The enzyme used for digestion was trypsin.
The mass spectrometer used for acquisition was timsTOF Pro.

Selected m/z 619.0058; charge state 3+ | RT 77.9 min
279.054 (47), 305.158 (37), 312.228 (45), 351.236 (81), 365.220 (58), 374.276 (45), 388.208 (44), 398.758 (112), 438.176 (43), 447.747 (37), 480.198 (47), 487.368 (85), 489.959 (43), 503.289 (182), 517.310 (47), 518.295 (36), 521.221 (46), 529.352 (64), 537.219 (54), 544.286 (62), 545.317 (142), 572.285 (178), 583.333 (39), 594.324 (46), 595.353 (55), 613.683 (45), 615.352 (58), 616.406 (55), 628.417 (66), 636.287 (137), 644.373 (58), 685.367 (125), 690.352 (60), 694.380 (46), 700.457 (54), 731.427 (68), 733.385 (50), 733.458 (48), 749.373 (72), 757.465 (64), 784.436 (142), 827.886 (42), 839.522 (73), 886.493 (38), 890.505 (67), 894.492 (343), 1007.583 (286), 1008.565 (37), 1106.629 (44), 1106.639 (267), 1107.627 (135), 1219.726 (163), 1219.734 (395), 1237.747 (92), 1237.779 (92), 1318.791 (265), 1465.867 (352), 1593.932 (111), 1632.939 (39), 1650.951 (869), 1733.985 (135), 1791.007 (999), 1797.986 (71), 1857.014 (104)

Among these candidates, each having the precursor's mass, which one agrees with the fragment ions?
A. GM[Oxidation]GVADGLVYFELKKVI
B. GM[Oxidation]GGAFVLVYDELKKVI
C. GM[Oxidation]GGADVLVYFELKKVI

Final answer: B, GM[Oxidation]GGAFVLVYDELKKVI.

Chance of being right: 0.98
Annotation:
y(4) 487.368
y(8) 1007.583
y(9) 1106.639
y(10) 1219.726
y(11) 1318.791
y(12) 1465.867
y(14) 1593.932
y(15) 1650.951
y(16) 1797.986
b(6) 537.219
b(7) 636.287
b(8) 749.373
y(9)-NH3++ 545.317
y(15)-H2O 1632.939
y(16)-CH4SO 1733.985
y(16)-H2O++ 890.505
b(7)-CH4SO 572.285
b(8)-CH4SO 685.367
b(9)-CH4SO 784.436
int(VLV) 312.228